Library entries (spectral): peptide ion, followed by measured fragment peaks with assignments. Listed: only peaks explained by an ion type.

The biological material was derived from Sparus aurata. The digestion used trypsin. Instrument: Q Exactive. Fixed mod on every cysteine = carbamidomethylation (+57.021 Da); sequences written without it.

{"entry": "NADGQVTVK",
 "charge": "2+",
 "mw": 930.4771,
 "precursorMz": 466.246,
 "peaks": [[158.0927, 100.0, "a2"], [88.0401, 75.3, "imm D"], [147.1130, 57.7, "y1"], [84.0816, 44.9, "imm K-NH3"], [129.1025, 44.0, "y1-H2O"], [87.0561, 38.0, "a1"], [746.4042, 35.4, "y7"], [84.0452, 31.5, "imm Q-NH3"], [130.0867, 26.2, "y1-NH3"], [72.0817, 24.5, "imm V"], [631.3766, 24.3, "y6"], [347.2295, 23.1, "y3"], [186.0881, 20.8, "b2"], [246.1819, 15.2, "y2"], [101.0718, 13.8, "imm Q"], [301.1147, 12.8, "b3"], [169.0611, 11.1, "b2-NH3"]]}
How sure: 99%

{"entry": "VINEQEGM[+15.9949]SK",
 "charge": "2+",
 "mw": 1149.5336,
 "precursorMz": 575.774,
 "peaks": [[185.1646, 100.0, "a2"], [86.0969, 79.2, "imm L/I"], [938.3865, 40.2, "y8"], [213.1593, 28.4, "b2"], [874.3869, 27.9, "y8-CH4SO"], [567.2429, 15.5, "y5"], [438.2013, 12.4, "y4"], [695.3004, 10.3, "y6"], [921.3565, 8.0, "y8-NH3"], [678.2741, 7.9, "y6-NH3"], [824.3412, 7.4, "y7"], [327.2023, 7.3, "b3"], [374.2025, 6.6, "y4-CH4SO"], [216.0979, 6.2, "internal NE-CO"], [244.0934, 6.1, "internal NE"], [228.1343, 5.7, "internal IN"], [129.1021, 5.4, "y1-H2O"], [234.1448, 5.4, "y2"], [101.0714, 5.2, "imm Q"], [84.0813, 5.1, "imm K-NH3"], [147.1129, 5.0, "y1"], [806.3306, 3.9, "y7-H2O"], [87.0559, 3.5, "imm N"]]}
How sure: 99%

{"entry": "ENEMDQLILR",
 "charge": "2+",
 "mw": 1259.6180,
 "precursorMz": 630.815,
 "peaks": [[175.1179, 100.0, "y1"], [102.0548, 98.1, "a1"], [757.4537, 59.5, "y6"], [101.0708, 53.5, "imm Q"], [288.2011, 53.0, "y2"], [104.0526, 40.3, "imm M"], [642.4262, 39.5, "y5"], [355.1222, 38.4, "b3-H2O"], [888.4939, 37.6, "y7"], [226.0809, 33.6, "b2-H2O"], [401.2856, 26.0, "y3"], [244.0914, 25.7, "b2"], [87.0553, 23.4, "imm N"], [514.3674, 22.7, "y4"], [1017.5408, 18.7, "y8"]]}
How sure: 99%